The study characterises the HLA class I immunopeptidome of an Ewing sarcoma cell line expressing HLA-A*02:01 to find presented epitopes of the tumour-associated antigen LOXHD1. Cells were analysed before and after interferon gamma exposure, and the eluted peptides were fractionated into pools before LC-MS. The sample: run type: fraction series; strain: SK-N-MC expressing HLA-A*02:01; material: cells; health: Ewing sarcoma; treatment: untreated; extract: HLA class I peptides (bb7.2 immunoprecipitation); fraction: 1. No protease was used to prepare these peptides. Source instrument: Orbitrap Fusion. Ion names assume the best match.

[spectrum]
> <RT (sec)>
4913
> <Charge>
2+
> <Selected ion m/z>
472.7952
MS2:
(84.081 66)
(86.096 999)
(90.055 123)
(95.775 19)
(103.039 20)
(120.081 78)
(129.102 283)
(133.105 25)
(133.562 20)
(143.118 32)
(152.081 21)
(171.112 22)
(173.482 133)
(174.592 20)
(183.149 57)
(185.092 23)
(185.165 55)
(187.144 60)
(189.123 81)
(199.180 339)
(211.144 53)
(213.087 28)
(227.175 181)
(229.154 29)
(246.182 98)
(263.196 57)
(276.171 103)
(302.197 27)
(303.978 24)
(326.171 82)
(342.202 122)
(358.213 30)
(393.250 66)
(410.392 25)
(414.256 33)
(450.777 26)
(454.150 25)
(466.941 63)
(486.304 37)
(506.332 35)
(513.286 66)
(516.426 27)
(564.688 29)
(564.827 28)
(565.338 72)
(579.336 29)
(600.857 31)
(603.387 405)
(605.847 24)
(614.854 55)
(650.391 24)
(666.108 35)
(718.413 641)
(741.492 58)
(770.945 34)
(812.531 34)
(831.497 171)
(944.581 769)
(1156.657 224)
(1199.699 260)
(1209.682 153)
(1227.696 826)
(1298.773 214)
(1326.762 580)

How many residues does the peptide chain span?
Its length is 8 residues.

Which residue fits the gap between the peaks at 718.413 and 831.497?
A difference of 113.084 is observed; it matches leucine or isoleucine (L/I), residue mass 113.084.

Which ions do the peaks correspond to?
ion	m/z
y(2)	246.182
y(3)	393.250
y(4)	506.332
y(5)	603.387
y(5)(2+)	302.197
y(6)	718.413
y(7)	831.497
b(2)	227.175
b(3)	342.202
b(7)(2+)	414.256
y(2)-NH3	229.154
a(2)	199.180
parent	944.581
int(LDP)	326.171
int(PIF)	358.213
int(PIFK)	486.304
K-NH3 immonium	84.081
L/I immonium	86.096
F immonium	120.081

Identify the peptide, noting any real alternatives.
ILDPIFKV, confident, 99%

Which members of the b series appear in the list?
b2, b3 and b7.

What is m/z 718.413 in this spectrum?
m/z 718.413, ion y(6), the last 6 residues (DPIFKV), charge 1+.

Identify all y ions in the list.
y2, y3, y4, y5, y6 and y7.

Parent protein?
Elongation factor 2 (EEF2, P13639), residues 293 to 300.